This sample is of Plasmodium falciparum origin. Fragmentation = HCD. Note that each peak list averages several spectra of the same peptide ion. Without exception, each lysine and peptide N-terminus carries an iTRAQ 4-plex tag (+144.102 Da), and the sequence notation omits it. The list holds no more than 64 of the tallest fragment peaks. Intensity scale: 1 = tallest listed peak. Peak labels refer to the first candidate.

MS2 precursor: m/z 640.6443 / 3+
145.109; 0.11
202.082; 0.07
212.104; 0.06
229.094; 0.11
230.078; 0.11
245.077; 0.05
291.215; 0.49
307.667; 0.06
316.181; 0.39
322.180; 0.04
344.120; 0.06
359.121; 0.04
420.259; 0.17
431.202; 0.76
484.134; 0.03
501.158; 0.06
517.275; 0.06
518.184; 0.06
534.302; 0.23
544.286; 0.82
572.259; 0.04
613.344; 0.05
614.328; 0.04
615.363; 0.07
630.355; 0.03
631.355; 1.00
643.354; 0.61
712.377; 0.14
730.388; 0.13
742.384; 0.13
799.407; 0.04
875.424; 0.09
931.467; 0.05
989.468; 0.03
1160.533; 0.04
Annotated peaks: 291.22 y1, 420.26 y2, 534.30 y3, 631.36 y4, 875.42 y6, 989.47 y7, 431.20 b3, 544.29 b4, 643.35 b5, 730.39 b6, 931.47 b8, 1160.53 b10, 517.28 y3-17, 613.34 y4-18, 614.33 y4-17, 307.67 y4-17^2, 742.38 y5-18, 712.38 b6-18, 799.41 b7-18, 615.36 a5, 202.08 int(SN), 212.10 int(PN), 229.09 int(NN), 230.08 int(ND), 245.08 int(DE), 344.12 int(NND), 359.12 int(NDE), 145.11 cleaved tag
Best match: GNDLVSSNNDEPNEK
ID confidence: confident
Intensity explained: 90% | Bond coverage: 11 of 14